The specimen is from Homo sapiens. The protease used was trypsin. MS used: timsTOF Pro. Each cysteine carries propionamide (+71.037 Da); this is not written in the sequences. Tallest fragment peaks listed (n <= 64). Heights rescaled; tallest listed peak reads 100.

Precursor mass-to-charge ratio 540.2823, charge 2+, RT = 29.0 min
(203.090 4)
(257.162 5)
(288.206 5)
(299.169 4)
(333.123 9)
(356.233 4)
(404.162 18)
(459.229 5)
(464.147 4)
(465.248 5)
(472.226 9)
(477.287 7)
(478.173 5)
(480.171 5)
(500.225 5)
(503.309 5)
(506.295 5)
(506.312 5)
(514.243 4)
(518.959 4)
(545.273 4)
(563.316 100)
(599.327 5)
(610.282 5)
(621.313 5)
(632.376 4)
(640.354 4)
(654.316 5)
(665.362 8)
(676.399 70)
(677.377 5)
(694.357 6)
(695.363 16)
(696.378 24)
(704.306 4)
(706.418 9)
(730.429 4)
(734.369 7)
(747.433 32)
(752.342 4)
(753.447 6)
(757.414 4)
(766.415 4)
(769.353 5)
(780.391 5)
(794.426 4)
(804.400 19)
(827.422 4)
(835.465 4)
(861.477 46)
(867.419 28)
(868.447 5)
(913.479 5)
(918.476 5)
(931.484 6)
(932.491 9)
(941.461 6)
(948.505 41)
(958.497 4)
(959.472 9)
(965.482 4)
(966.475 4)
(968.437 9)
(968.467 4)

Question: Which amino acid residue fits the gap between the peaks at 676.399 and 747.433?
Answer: Measured gap 71.034 versus residue mass 71.037: a match to alanine (A).

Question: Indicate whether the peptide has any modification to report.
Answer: No reportable modification.

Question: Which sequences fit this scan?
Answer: MSNALSTVTR
Assignment confidence: 0.99

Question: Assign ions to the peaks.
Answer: y5 at 563.316; y6 at 676.399; y8 at 861.477; y9 at 948.505; y7 at 747.433; b8 at 804.400; b4 at 404.162; b3 at 333.123; y9-NH3 at 931.484; b5-NH3 at 500.225; int NAL at 299.169

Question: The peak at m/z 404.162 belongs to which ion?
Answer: Peak m/z 404.162 -> b4: the first 4 residues (MSNA), charge 1+.

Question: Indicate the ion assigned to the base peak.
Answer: Assignment for m/z 563.316: y5, i.e. the last 5 residues (STVTR), charge 1+.